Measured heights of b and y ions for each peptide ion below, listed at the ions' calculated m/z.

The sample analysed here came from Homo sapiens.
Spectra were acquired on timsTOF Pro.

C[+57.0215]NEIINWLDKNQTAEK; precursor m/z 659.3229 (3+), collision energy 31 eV
275.081 41 b2
276.155 26 y2
347.193 44 y3
404.123 50 b3
409.722 40 y7++
448.240 13 y4
467.235 36 y8++
517.208 42 b4
523.777 14 y9++
576.299 35 y5
616.817 31 y10++
630.292 41 b5
673.839 56 y11++
690.342 40 y6
730.381 100 y12++
744.334 41 b6
786.923 39 y13++
815.388 32 b13++
818.437 27 y7
850.907 7 b14++
851.444 37 y14++
908.465 19 y15++
930.414 16 b7
933.464 34 y8
1046.548 37 y9
1158.525 19 b9
1232.627 27 y10
1346.670 20 y11

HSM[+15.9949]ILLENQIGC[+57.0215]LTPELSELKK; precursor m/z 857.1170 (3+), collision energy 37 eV
225.098 49 b2
243.112 35 b4++
356.197 7 b6++
372.134 47 b3
388.292 9 y3
420.718 55 b7++
472.277 54 y8++
477.739 37 b8++
485.218 22 b4
517.334 25 y4
522.800 100 y9++
541.769 80 b9++
579.342 36 y10++
598.302 24 b5
598.311 44 b10++
604.366 48 y5
626.821 82 b11++
659.358 38 y11++
687.869 48 y12++
706.837 62 b12++
711.386 38 b6
717.451 51 y6
744.411 23 y13++
763.379 35 b13++
808.440 8 y14++
813.903 45 b14++
840.428 34 b7
929.983 40 y16++
943.546 55 y8
954.471 28 b8
1043.067 33 y18++
1044.594 43 y9
1082.530 43 b9
1157.678 29 y10
1173.126 31 y20++
1195.614 38 b10
1212.119 44 b21++
1216.642 43 y21++
1252.635 7 b11
1317.708 44 y11
1374.730 60 y12
1412.666 17 b12
1626.798 33 b14

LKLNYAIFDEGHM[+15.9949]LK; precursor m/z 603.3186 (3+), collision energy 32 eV
242.186 25 b2
260.197 38 y2
301.160 54 y5++
355.270 53 b3
365.681 47 y6++
407.232 42 y3
423.195 36 y7++
469.313 36 b4
496.729 50 y8++
544.291 100 y4
553.271 46 y9++
588.790 42 y10++
601.313 46 y5
604.322 37 b10++
632.377 22 b5
670.321 23 y11++
701.362 36 b12++
703.414 51 b6
727.343 27 y12++
730.355 35 y6
783.885 25 y13++
816.498 29 b7
845.382 30 y7
847.932 44 y14++
992.451 18 y8
1078.593 13 b9
1105.535 30 y9
1176.572 26 y10

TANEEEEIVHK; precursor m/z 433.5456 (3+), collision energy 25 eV
284.172 100 y2
287.135 76 b3
383.240 24 y3
416.178 72 b4
496.324 16 y4
545.220 50 b5
599.291 62 y10++
625.367 64 y5
754.409 8 y6
883.452 32 y7
1012.495 25 y8

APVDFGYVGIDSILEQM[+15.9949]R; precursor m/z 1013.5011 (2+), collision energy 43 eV
268.166 39 b3
322.154 38 y2
383.193 56 b4
450.213 59 y3
530.261 100 b5
579.255 57 y4
587.282 76 b6
692.340 47 y5
750.346 28 b7
805.424 21 y6
849.414 88 b8
892.456 50 y7
906.436 14 b9
1007.483 53 y8
1019.520 38 b10
1120.567 18 y9
1177.588 62 y10
1276.657 32 y11
1439.720 23 y12
1496.741 13 y13
1576.789 15 b15
1643.810 6 y14

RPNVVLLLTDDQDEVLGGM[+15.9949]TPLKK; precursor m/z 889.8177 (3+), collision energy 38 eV
340.216 51 b6++
395.728 72 y7++
396.758 47 b7++
467.272 32 b4
480.781 56 y9++
485.345 63 y4
503.824 41 b9++
530.315 50 y10++
566.341 50 b5
586.392 36 y5
594.836 56 y11++
679.425 40 b6
682.880 54 b12++
716.379 60 y13++
733.428 47 y6
740.394 27 b13++
773.893 56 y14++
790.449 25 y7
792.509 11 b7
804.915 23 b14++
831.406 16 y15++
847.471 79 y8
854.449 44 b15++
881.930 37 y16++
905.593 35 b8
910.991 31 b16++
960.555 37 y9
968.013 37 b18++
995.014 36 y18++
1006.641 15 b9
1059.623 35 y10
1092.054 27 b20++
1121.668 10 b10
1140.581 100 b21++
1256.172 60 y23++
1261.170 85 b23++
1431.751 8 y13

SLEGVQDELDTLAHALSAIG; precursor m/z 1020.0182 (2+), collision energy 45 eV
330.166 67 b3
347.193 35 y4
387.187 86 b4
486.256 74 b5
614.314 43 b6
668.373 100 y7
729.341 40 b7
739.410 41 y8
852.494 60 y9
858.384 45 b8
953.541 43 y10
971.468 58 b9
1068.568 64 y11
1086.495 12 b10
1181.652 42 y12
1371.664 10 b13
1425.722 38 y14
1553.781 82 y15

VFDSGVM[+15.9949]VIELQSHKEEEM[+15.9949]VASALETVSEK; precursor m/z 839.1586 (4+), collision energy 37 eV
276.155 47 y2
362.171 32 b3
363.187 10 y3
403.219 71 y7++
462.256 78 y4
506.225 42 b5
563.304 47 y5
567.306 62 y11++
605.293 19 b6
692.346 43 y6
805.430 44 y7
876.467 35 y8
963.499 41 y9
964.481 10 b9
1010.481 47 y18++
1034.536 10 y10
1037.494 62 b18++
1074.510 100 y19++
1111.011 35 b19++
1131.052 66 y20++
1195.573 43 y21++
1196.064 36 b21++
1252.115 59 y22++
1301.649 41 y23++